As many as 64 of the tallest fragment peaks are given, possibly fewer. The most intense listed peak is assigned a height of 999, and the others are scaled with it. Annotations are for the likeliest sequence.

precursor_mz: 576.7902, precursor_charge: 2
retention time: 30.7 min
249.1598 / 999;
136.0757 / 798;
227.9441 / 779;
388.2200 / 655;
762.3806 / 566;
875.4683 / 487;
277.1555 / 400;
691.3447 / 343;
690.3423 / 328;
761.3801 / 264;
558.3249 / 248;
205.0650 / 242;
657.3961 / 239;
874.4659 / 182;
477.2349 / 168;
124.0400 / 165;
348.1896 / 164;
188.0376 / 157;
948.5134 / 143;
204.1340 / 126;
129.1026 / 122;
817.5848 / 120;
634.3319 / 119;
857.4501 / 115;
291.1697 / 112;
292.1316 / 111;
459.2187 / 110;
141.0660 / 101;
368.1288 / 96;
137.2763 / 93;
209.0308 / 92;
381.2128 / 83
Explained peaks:
129.10 y1-18
136.08 Imm-Y
141.07 b2-64
204.13 y2
205.07 b2
291.17 y3
368.13 b3
388.22 y4
558.32 y6
657.40 y7
948.51 y9
Suggested sequence: GM[Oxidation]YQVGLPSGK - 99%
PTMs: oxidation on M2
Error: +1.2 ppm
Measured neutral mass: 1151.566 Da
Order taken from the database: G1-M2, G6-L7, G10-K11

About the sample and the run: The study's record names Mus musculus and Heterocephalus glaber. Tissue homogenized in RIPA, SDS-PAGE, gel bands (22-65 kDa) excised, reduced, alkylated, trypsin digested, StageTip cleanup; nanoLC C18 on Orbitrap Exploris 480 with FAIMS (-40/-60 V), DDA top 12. Experimental condition: extract: in-gel tryptic digest. Protease: trypsin. Spectra were acquired by HCD fragmentation; the instrument was Orbitrap Exploris 480.